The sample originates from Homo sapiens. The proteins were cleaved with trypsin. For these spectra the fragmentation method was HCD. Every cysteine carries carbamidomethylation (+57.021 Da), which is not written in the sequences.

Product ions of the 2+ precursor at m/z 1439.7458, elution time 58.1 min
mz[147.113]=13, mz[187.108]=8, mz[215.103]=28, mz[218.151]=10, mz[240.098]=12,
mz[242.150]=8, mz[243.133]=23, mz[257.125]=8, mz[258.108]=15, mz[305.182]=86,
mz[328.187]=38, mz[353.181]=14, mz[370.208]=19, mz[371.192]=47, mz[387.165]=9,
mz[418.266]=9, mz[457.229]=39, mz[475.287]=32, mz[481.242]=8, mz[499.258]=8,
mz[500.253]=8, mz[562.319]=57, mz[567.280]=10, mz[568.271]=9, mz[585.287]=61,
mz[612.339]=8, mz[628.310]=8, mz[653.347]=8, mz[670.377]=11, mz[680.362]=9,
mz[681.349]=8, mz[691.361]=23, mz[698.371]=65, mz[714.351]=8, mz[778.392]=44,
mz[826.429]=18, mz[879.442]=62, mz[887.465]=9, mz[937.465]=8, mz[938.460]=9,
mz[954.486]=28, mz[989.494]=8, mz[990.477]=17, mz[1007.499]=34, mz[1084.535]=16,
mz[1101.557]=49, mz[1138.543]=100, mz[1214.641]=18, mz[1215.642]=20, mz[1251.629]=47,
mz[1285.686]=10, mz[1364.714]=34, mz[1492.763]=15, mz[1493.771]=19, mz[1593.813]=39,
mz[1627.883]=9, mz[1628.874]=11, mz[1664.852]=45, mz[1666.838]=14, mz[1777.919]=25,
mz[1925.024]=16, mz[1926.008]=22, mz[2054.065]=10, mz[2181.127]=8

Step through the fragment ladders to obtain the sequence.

The precursor, m/z 1439.7458 with charge state 2+, has neutral mass 2877.477 Da.

y ions, from the C-terminus, starting at water plus a proton (19.018):
y1 147.113: +128.095 = K
y2 218.151: +71.038 = A
y3 305.182: +87.031 = S
y4 418.266: +113.084 = L/I
y5 475.287: +57.021 = G
y6 562.319: +87.032 = S
y7 691.361: +129.042 = E
y8 778.392: +87.031 = S
y9 879.442: +101.050 = T
y10 1007.499: +128.057 = Q
y11 1138.543: +131.044 = M
y12 1251.629: +113.086 = L/I
y13 1364.714: +113.085 = L/I
y14 1492.763: +128.049 = Q
y15 1593.813: +101.050 = T
y16 1664.852: +71.039 = A
y(n) 2181.127: +516.275 = a gap (residues unknown)
Subtract the last y ion from the whole peptide (MH+): 697.36 = a gap (residues unknown)

With a proton (1.007) as the starting point, the b ladder from the N-terminus reads:
b2 215.103: +214.096 = a gap, perhaps D + V
b3 328.187: +113.084 = L/I
b4 457.229: +129.042 = E
b5 585.287: +128.058 = Q
b6 698.371: +113.084 = L/I
b7 826.429: +128.058 = Q
b8 954.486: +128.057 = Q
b9 1101.557: +147.071 = F
b10 1214.641: +113.084 = L/I
b11 1285.686: +71.045 = A

These singly charged ions give only part of the sequence: [214.096]LEQLQQFLATQLLMQTSESGLSAK. L = Leu or Ile.

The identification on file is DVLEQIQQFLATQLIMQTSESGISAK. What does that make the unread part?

- DV: calculated 214.095, observed 214.096
Peptide mass: 2877.479 Da (calculated).

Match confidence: almost certain
Annotation: 147.113 y1, 187.108 a2, 215.103 b2, 218.151 y2, 240.098 internal EQ-H2O, 242.150 internal QI, 243.133 internal LE, 257.125 internal QQ, 258.108 internal EQ, 305.182 y3, 328.187 b3, 353.181 internal LEQ-H2O, 370.208 internal QIQ, 371.192 internal LEQ, 418.266 y4, 457.229 b4, 475.287 y5, 562.319 y6, 567.280 b5-H2O, 585.287 b5, 670.377 a6, 680.362 b6-H2O, 681.349 b6-NH3, 691.361 y7, 698.371 b6, 778.392 y8, 826.429 b7, 879.442 y9, 937.465 b8-NH3, 954.486 b8, 989.494 y10-H2O, 990.477 y10-NH3, 1007.499 y10, 1084.535 b9-NH3, 1101.557 b9, 1138.543 y11, 1214.641 b10, 1215.642 b10 13C, 1251.629 y12, 1285.686 b11, 1364.714 y13, 1492.763 y14, 1493.771 y14 13C, 1593.813 y15, 1664.852 y16, 2181.127 y20